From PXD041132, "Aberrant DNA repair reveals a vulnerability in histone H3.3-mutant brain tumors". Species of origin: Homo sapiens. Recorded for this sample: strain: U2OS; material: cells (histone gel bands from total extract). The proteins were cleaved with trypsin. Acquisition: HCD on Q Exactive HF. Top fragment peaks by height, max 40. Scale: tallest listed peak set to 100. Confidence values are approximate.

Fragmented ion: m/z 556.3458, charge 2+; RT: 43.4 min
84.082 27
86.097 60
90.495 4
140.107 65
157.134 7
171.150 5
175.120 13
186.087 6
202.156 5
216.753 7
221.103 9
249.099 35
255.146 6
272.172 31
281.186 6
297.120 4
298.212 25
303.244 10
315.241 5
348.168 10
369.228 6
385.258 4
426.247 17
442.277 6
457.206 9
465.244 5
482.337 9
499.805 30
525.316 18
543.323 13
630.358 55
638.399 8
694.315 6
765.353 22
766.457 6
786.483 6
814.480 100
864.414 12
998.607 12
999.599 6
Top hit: IK[Propionyl]K[Propionyl]STGIPR
Probability correct: 0.90
Modifications: propionylation on K2 and propionylation on K3; Formula: C50H90N14O14; Calculated mass: 1110.6761 Da; Precursor mass error: +0.9 ppm; Matched intensity: 56%; Backbone bonds with an ion: 8 of 8; From protein: E3 ubiquitin-protein ligase RBBP6 (RBBP6, Q7Z6E9)
Assigned peaks:
175.120	y1
272.172	y2
385.258	y3
442.277	y4
543.323	y5
630.358	y6
814.480	y7
998.607	y8
499.805	y8^2+
298.212	b2
482.337	b3
255.146	y2-NH3
525.316	y5-H2O
281.186	b2-NH3
86.097	imm L/I